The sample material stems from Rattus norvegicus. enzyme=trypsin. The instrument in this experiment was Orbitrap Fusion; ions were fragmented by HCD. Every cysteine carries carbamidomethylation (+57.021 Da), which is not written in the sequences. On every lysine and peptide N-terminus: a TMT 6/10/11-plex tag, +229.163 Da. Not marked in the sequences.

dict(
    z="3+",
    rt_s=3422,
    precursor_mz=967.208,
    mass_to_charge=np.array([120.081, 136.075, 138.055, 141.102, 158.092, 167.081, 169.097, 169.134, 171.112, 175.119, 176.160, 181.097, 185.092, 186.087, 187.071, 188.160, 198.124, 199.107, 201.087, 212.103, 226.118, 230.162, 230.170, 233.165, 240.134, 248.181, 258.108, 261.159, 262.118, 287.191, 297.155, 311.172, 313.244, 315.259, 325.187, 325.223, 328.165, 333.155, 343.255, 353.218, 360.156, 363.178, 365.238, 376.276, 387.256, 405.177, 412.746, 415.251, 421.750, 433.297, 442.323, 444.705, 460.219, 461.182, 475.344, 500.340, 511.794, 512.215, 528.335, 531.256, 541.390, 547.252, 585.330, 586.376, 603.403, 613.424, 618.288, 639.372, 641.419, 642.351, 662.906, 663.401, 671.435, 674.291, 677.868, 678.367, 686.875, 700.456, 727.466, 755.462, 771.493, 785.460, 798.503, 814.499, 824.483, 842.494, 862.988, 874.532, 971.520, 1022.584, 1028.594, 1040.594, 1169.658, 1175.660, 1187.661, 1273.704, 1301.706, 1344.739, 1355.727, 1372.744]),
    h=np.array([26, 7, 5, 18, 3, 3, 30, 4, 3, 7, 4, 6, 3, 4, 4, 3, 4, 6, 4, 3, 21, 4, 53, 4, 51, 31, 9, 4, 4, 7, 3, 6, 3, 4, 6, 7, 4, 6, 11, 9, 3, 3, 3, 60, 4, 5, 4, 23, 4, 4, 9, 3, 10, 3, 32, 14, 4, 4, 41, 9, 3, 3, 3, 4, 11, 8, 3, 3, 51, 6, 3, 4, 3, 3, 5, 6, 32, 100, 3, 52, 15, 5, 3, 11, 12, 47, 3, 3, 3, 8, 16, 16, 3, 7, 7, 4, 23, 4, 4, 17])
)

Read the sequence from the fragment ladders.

For precursor m/z 967.208 and charge 3+: neutral mass 2898.602 Da.

y ions: C-terminus first, starting mass water plus a proton (19.018):
y1 376.276: +357.258 = K(+229.16)
y2 475.344: +99.068 = V
y3 603.403: +128.059 = Q
y4 700.456: +97.053 = P
y5 771.493: +71.037 = A
y ion 1028.594: +257.101 = a gap consistent with A + W, or C(+57.02) + P, or E + Q
y ion 1175.660: +147.066 = F
From the last y ion up to MH+: 1723.95 = residues not identified by this step

From the N-terminus, the b series, with one proton (1.007) as its origin:
b1 287.191: +286.184 = G with the terminal +229.16
b2 415.251: +128.060 = Q
b3 528.335: +113.084 = L/I
b4 641.419: +113.084 = L/I
b5 755.462: +114.043 = N
b6 842.494: +87.032 = S
b8 1040.594: +198.100 = a gap consistent with P + T
b9 1187.661: +147.067 = F
b10 1301.706: +114.045 = N
b11 1372.744: +71.038 = A

From b 1372.744, y 1175.660 and the neutral mass: 352.21 = residues not identified by this step

These singly charged ions give only part of the sequence: GQLLNS[198.100 Da]FNA[352.21 Da]F[257.101 Da]APQVK. Each L may be isoleucine.

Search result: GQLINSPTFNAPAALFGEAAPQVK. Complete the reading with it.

Gap 198.100 -> PT (198.100)
Gap 352.21 -> PAAL (352.211)
Gap 257.101 -> GEA (257.101)
The whole peptide comes to 2898.601 Da, against 2898.602 measured.

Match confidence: firm, 99%
Annotation: 120.08 (imm. F) | 141.10 (int AP-CO) | 158.09 (int NA-CO) | 167.08 (int SP-H2O) | 169.10 (int AP) | 171.11 (int PT-CO) | 181.10 (int PT-H2O) | 185.09 (int SP) | 186.09 (int NA) | 187.07 (int GE) | 198.12 (int PQ-CO) | 199.11 (int PT) | 201.09 (int EA) | 226.12 (int PQ) | 230.17 (whole tag) | 233.17 (int LF-CO) | 240.13 (int APA) | 258.11 (int GEA) | 261.16 (int LF) | 262.12 (int FN) | 287.19 (b1) | 297.16 (int APQ) | 311.17 (int APAA) | 325.19 (int PQV) | 333.16 (int FNA) | 353.22 (int PAAL) | 376.28 (y1) | 387.26 (a2) | 405.18 (int FGEA) | 415.25 (b2) | 460.22 (int PTFN) | 475.34 (y2) | 500.34 (a3) | 528.34 (b3) | 531.26 (int PTFNA) | 586.38 (y3-NH3) | 603.40 (y3) | 613.42 (a4) | 641.42 (b4) | 700.46 (y4) | 727.47 (a5) | 755.46 (b5) | 771.49 (y5) | 814.50 (a6) | 824.48 (b6-H2O) | 842.49 (b6) | 1022.58 (b8-H2O) | 1028.59 (y8) | 1040.59 (b8) | 1169.66 (b9-H2O) | 1175.66 (y9) | 1187.66 (b9) | 1273.70 (a10) | 1301.71 (b10) | 1355.73 (b11-NH3) | 1372.74 (b11)